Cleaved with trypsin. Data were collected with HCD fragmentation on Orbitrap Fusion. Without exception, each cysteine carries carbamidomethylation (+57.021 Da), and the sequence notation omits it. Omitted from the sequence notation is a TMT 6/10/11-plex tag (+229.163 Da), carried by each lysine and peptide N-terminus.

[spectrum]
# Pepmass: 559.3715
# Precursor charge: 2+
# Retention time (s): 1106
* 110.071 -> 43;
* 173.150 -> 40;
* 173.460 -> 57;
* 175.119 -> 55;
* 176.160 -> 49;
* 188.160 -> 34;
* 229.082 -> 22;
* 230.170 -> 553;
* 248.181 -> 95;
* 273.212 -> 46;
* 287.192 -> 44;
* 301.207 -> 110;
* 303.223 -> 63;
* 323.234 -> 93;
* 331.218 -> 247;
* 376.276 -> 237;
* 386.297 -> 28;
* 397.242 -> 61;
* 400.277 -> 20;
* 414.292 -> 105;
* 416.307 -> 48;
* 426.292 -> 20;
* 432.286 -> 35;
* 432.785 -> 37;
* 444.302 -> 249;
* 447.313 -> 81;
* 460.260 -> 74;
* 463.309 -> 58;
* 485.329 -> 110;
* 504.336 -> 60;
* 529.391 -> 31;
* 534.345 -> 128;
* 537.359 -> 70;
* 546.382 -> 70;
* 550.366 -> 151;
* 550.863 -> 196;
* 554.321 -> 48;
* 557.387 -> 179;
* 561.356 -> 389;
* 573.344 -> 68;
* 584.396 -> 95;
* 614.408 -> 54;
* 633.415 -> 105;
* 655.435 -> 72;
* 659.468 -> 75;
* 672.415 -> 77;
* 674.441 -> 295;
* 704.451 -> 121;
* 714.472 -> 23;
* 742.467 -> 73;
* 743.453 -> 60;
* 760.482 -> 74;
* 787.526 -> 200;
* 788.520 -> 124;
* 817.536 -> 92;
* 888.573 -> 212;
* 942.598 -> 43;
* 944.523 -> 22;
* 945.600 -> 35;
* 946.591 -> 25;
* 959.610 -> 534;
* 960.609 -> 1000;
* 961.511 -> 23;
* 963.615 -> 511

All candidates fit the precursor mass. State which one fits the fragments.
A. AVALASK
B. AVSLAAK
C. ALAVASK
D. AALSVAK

C

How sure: very strong, 99%
Fragment assignments: intact tag at 230.170, a1 at 273.212, b1 at 301.207, y1 at 376.276, a2 at 386.297, b2 at 414.292, y2 at 463.309, b3 at 485.329, y3 at 534.345, precursor-H2O^2+ at 550.366, precursor-NH3^2+ at 550.863, b4 at 584.396, y4 at 633.415, b5 at 655.435, y5 at 704.451, a6 at 714.472, b6 at 742.467, y6 at 817.536